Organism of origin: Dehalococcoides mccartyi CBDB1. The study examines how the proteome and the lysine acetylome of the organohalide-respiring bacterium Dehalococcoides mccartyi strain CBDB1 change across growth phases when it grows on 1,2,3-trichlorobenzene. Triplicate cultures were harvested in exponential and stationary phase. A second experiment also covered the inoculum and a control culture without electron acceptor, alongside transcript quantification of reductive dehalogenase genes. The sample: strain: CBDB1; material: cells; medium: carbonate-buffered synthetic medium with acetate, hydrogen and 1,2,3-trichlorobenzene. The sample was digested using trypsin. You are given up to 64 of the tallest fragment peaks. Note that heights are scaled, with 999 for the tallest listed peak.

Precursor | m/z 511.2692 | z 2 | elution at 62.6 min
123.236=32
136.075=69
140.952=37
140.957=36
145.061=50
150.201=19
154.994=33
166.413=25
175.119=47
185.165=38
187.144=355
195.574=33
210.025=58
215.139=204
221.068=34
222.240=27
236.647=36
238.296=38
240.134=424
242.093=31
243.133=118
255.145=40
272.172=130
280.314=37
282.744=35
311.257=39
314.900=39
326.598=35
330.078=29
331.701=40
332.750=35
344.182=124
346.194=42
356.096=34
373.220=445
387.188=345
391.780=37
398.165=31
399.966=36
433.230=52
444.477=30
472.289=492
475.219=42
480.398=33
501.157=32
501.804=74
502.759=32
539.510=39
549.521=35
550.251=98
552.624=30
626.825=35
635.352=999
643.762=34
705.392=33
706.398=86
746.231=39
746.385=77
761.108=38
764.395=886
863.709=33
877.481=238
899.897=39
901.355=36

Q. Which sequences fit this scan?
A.
#1 [Carbamyl]-TLEYVTPR - 0.90

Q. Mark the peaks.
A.
175.12  y1+
272.17  y2+
373.22  y3+
472.29  y4+
236.65  y4++
635.35  y5+
764.40  y6+
877.48  y7+
145.06  b1+
387.19  b3+
550.25  b4+
255.15  y2-NH3+
746.39  y6-H2O+
240.13  b2-H2O+
502.76  p-NH3++
215.14  internal-LE-CO
243.13  internal-LE
136.08  Y immonium

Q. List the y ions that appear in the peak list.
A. y1, y2, y3, y4, y5, y6 and y7.

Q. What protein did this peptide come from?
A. 3-isopropylmalate dehydratase large subunit (leuC, A0A916KMC5), residues 231 to 238.

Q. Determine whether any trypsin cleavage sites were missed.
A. No site was missed.